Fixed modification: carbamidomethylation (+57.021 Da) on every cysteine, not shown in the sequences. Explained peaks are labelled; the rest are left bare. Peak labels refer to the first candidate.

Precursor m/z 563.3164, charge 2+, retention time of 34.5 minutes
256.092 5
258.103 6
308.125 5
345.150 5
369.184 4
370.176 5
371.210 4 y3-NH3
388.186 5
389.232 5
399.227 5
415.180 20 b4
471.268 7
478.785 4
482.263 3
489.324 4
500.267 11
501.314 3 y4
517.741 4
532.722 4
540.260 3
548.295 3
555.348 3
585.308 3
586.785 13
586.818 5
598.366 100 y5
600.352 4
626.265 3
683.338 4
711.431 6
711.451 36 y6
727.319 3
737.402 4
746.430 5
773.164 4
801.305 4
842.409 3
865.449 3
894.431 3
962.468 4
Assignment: GDEIIPIVNR 90%
Molecular formula: C49H84N14O16
Precursor error: -0.6 ppm
Bonds covered: 3 of 9
Protein: Nicotinamidase (pncA, Q57C47)
Location: 26-35
Neutral mass: 1124.618 Da
Residues whose order the peaks leave open: G1-I4, I7-R10

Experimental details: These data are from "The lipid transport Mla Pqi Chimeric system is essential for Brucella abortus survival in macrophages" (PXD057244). The specimen is from Brucella abortus. Protease used: trypsin. MS used: timsTOF Pro.